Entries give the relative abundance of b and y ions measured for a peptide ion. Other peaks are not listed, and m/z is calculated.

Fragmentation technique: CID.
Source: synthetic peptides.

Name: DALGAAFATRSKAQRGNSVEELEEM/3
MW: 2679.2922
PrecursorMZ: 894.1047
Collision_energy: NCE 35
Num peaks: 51
279.101 1 y2+
300.155 1 b3+
357.177 2 b4+
408.144 1 y3+
428.214 4 b5+
487.756 1 b10++
499.251 3 b6+
521.228 1 y4+
531.272 1 b11++
595.320 1 b12++
630.838 3 b13++
646.320 3 b7+
650.270 2 y5+
694.868 1 b14++
717.357 1 b8+
746.341 2 y13++
772.918 7 b15++
779.313 7 y6+
801.429 28 b16++
810.388 3 y14++
818.404 2 b9+
853.904 4 y15++
858.450 9 b17++
901.966 1 b18++
931.955 3 y16++
951.501 25 b19++
965.413 1 y8+
974.505 4 b10+
982.479 5 y17++
1016.022 33 b20++
1017.997 14 y18++
1061.537 2 b11+
1079.456 3 y9+
1080.543 49 b21++
1091.531 20 y19++
1127.050 28 y20++
1137.085 66 b22++
1162.569 10 y21++
1189.632 3 b12+
1191.079 48 y22++
1201.607 100 b23++
1247.621 8 y23++
1260.670 1 b13+
1266.128 28 b24++
1283.140 1 y24++
1292.579 1 y11+
1388.728 1 b14+
1420.637 1 y12+
1491.674 2 y13+
1544.829 1 b15+
1706.801 1 y15+

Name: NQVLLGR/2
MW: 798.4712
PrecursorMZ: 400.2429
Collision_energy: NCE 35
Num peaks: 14
175.119 1 y1+
229.658 1 y4++
232.140 15 y2+
243.109 57 b2+
279.192 1 y5++
342.177 32 b3+
343.221 7 y6++
345.224 19 y3+
455.261 10 b4+
458.309 55 y4+
557.377 100 y5+
568.345 7 b5+
625.367 1 b6+
685.436 1 y6+

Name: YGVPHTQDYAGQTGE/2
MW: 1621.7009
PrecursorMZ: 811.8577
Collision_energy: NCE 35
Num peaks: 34
306.130 13 y3+
320.160 1 b3+
392.193 1 b7++
417.213 1 b4+
434.188 2 y4+
491.210 10 y5+
531.238 1 b9++
554.272 7 b5+
562.247 11 y6+
595.267 1 b11++
603.755 4 y11++
652.281 35 y12++
655.320 3 b6+
659.297 15 b12++
701.815 10 y13++
709.820 47 b13++
725.310 14 y7+
730.326 12 y14++
738.331 100 b14++
783.378 12 b7+
840.337 6 y8+
898.405 17 b8+
968.396 2 y9+
1061.469 24 b9+
1069.443 6 y10+
1132.506 52 b10+
1189.527 12 b11+
1206.502 2 y11+
1303.555 14 y12+
1317.586 46 b12+
1402.623 1 y13+
1418.634 1 b13+
1459.645 1 y14+
1475.655 2 b14+

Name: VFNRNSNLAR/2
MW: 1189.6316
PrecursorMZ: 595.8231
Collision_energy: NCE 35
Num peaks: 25
175.119 19 y1+
246.156 10 y2+
247.144 9 b2+
280.661 1 y5++
316.169 1 b5++
359.240 10 y3+
361.187 3 b3+
415.733 9 y7++
416.707 3 b7++
472.755 15 y8++
473.249 25 b8++
473.283 25 y4+
508.767 4 b9++
517.288 23 b4+
546.289 14 y9++
560.315 32 y5+
631.331 10 b5+
674.358 63 y6+
718.363 7 b6+
830.459 2 y7+
832.406 28 b7+
944.502 3 y8+
945.490 35 b8+
1016.527 100 b9+
1091.570 1 y9+

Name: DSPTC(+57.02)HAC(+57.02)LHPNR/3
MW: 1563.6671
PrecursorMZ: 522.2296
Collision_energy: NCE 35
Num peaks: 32
175.119 5 y1+
203.066 5 b2+
262.140 2 y4++
289.162 1 y2+
300.119 1 b3+
318.682 1 y5++
349.632 1 b6++
385.150 1 b7++
386.215 18 y3+
398.698 2 y6++
401.167 1 b4+
434.216 8 y7++
465.166 1 b8++
502.746 15 y8++
521.708 1 b9++
523.274 1 y4+
561.197 1 b5+
582.761 18 y9++
590.237 11 b10++
633.285 24 y10++
636.358 2 y5+
638.763 8 b11++
681.811 100 y11++
695.785 1 b12++
698.256 1 b6+
725.327 1 y12++
769.293 1 b7+
796.388 1 y6+
867.425 1 y7+
929.324 1 b8+
1004.484 1 y8+
1042.408 1 b9+

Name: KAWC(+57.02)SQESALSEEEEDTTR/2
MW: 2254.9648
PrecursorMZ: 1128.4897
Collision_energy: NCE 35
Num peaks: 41
377.214 11 y3+
386.219 5 b3+
492.241 9 y4+
524.729 1 b9++
546.249 6 b4+
548.225 1 y9++
604.768 3 y10++
621.284 9 y5+
633.281 2 b5+
640.286 1 y11++
683.802 2 y12++
689.309 2 b12++
748.323 1 y13++
750.326 28 y6+
753.830 4 b13++
761.340 6 b6+
812.353 2 y14++
818.351 5 b14++
879.369 28 y7+
882.873 1 b15++
890.383 22 b7+
935.884 5 y16++
977.415 9 b8+
990.910 11 b17++
1008.412 25 y8+
1028.924 4 y17++
1041.434 4 b18++
1048.452 15 b9+
1064.442 42 y18++
1095.444 100 y9+
1161.536 26 b10+
1208.528 47 y10+
1248.568 10 b11+
1279.565 30 y11+
1366.597 66 y12+
1377.610 14 b12+
1495.639 27 y13+
1506.653 6 b13+
1635.696 9 b14+
1710.730 21 y15+
1870.761 17 y16+

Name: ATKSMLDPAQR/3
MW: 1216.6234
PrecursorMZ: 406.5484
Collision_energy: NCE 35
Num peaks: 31
151.097 1 b3++
152.092 1 y2++
173.092 6 b2+
175.119 2 y1+
187.611 1 y3++
236.137 100 y4++
260.133 1 b5++
293.651 23 y5++
301.187 1 b3+
303.178 14 y2+
316.675 7 b6++
350.193 8 y6++
374.189 66 b7++
374.215 66 y3+
388.219 6 b4+
422.715 2 b8++
458.234 3 b9++
459.229 2 y8++
471.267 63 y4+
519.260 4 b5+
522.263 2 b10++
523.277 26 y9++
573.800 5 y10++
586.294 10 y5+
632.344 9 b6+
699.378 1 y6+
747.371 32 b7+
830.419 1 y7+
844.423 1 b8+
915.460 1 b9+
917.451 1 y8+

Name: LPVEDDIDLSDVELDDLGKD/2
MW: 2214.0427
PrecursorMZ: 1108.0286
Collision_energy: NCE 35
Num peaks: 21
310.213 1 b3+
319.161 7 y3+
432.245 22 y4+
439.255 8 b4+
547.272 38 y5+
554.282 22 b5+
603.280 1 y11++
662.299 32 y6+
669.309 49 b6+
775.383 52 y7+
782.393 32 b7+
831.391 3 y15++
897.420 100 b8+
904.426 88 y8+
953.426 5 y17++
1003.494 63 y9+
1010.504 45 b9+
1041.510 19 b19++
1051.487 78 y19++
1097.536 2 b10+
1118.521 37 y10+

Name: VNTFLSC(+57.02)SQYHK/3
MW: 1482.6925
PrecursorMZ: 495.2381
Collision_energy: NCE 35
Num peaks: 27
147.113 1 y1+
214.119 17 b2+
224.121 1 y3++
284.172 1 y2+
288.150 1 y4++
315.166 4 b3+
331.666 1 y5++
411.682 3 y6++
447.235 2 y3+
455.198 11 y7++
462.235 2 b4+
511.740 36 y8++
575.294 1 y4+
575.319 1 b5+
585.274 48 y9++
635.798 100 y10++
662.326 3 y5+
662.351 3 b6+
669.301 2 b11++
692.819 43 y11++
822.356 1 y6+
822.381 1 b7+
909.388 1 y7+
909.413 1 b8+
1022.472 1 y8+
1037.472 1 b9+
1169.541 1 y9+

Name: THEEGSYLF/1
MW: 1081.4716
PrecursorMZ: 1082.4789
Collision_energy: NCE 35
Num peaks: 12
368.156 4 b3+
442.234 1 y3+
497.199 5 b4+
529.266 1 y4+
554.221 3 b5+
586.287 1 y5+
641.253 9 b6+
715.330 3 y6+
804.316 35 b7+
844.372 6 y7+
917.400 100 b8+
981.431 1 y8+

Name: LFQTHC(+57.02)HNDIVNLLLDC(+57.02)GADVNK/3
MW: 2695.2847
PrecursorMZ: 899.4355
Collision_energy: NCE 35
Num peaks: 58
261.156 2 y2+
261.160 2 b2+
302.158 1 y6++
314.166 1 b5++
360.224 3 y3+
382.174 1 y7++
389.218 1 b3+
394.181 1 b6++
439.687 1 y8++
462.711 1 b7++
475.251 9 y4+
490.266 1 b4+
496.229 1 y9++
546.288 3 y5+
577.246 11 b9++
603.310 9 y6+
627.325 3 b5+
633.788 18 b10++
683.322 21 b11++
715.869 3 y13++
740.344 38 b12++
763.340 15 y7+
772.411 1 y14++
796.886 91 b13++
829.925 2 y15++
853.428 100 b14++
878.367 50 y8+
886.946 3 y16++
909.970 14 b15++
924.414 2 b7+
955.475 1 y17++
967.483 31 b16++
991.451 53 y9+
1035.491 2 y18++
1038.457 3 b8+
1047.498 8 b17++
1104.020 2 y19++
1104.535 29 y10+
1111.528 29 b19++
1153.484 2 b9+
1154.544 1 y20++
1169.041 8 b20++
1217.620 7 y11+
1218.573 43 y21++
1218.575 43 b21++
1266.568 7 b10+
1292.108 1 y22++
1331.662 12 y12+
1365.637 4 b11+
1430.731 6 y13+
1479.680 1 b12+
1543.815 1 y14+
1592.764 1 b13+
1658.842 1 y15+
1705.848 1 b14+
1772.885 1 y16+
1818.932 1 b15+
1933.959 1 b16+

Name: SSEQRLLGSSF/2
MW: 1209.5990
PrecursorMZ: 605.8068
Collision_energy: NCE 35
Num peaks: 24
175.071 1 b2+
253.118 28 y2+
304.114 4 b3+
340.150 6 y3+
351.182 1 b6++
397.172 22 y4+
432.173 2 b4+
436.235 3 b8++
454.253 1 y8++
479.751 7 b9++
510.256 20 y5+
518.775 7 y9++
523.267 34 b10++
562.291 3 y10++
588.274 21 b5+
623.340 6 y6+
701.358 24 b6+
779.441 5 y7+
814.442 100 b7+
871.463 18 b8+
907.500 5 y8+
958.495 35 b9+
1036.542 1 y9+
1045.527 8 b10+

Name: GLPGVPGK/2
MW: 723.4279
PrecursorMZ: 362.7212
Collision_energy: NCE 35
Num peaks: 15
147.113 1 y1+
171.113 7 b2+
204.134 1 y2+
229.142 1 y5++
268.166 1 b3+
277.668 100 y6++
301.187 1 y3+
325.187 1 b4+
334.211 1 y7++
400.255 1 y4+
424.255 1 b5+
457.277 1 y5+
521.308 1 b6+
554.330 24 y6+
578.330 1 b7+